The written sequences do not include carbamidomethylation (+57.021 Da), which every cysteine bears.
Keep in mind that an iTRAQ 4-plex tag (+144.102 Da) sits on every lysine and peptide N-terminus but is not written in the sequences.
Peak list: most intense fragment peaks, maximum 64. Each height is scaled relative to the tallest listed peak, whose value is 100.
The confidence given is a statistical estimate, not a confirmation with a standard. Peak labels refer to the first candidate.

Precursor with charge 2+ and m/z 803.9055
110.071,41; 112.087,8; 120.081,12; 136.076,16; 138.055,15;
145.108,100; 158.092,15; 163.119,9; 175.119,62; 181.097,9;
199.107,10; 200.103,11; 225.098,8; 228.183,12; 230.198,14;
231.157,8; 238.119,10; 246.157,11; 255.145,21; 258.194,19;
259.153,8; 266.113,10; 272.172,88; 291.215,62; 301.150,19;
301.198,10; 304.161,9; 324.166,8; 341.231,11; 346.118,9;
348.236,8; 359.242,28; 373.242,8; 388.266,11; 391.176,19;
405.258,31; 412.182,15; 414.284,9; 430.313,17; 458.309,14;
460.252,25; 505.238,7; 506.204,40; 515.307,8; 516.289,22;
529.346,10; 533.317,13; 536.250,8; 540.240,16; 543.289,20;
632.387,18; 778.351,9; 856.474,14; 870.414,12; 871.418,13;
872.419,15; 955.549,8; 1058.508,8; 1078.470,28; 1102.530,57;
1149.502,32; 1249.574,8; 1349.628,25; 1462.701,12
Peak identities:
175.12: y(1) +R
272.17: y(2) +P
1078.47: y(9)
1149.50: y(10) +A
1349.63: y(12) +TV
258.19: b(1) +I
359.24: b(2) +T
458.31: b(3) +V
529.35: b(4) +A
158.09: y(1)-NH3
255.15: y(2)-NH3
341.23: b(2)-H2O
230.20: a(1)
430.31: a(3)
346.12: NCA internal
112.09: imm(R-NH3)
120.08: imm(F)
145.11: tag ion
Rank 1: ITVAGQNCAFEPR (secure)
Theoretical neutral mass: 1605.8055 Da
Error: -5.6 ppm
Precursor neutral mass: 1605.796 Da

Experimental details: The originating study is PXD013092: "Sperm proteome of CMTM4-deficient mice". The material is from Mus musculus. Proteolysis was carried out with trypsin. What were the spectra measured on? Q Exactive.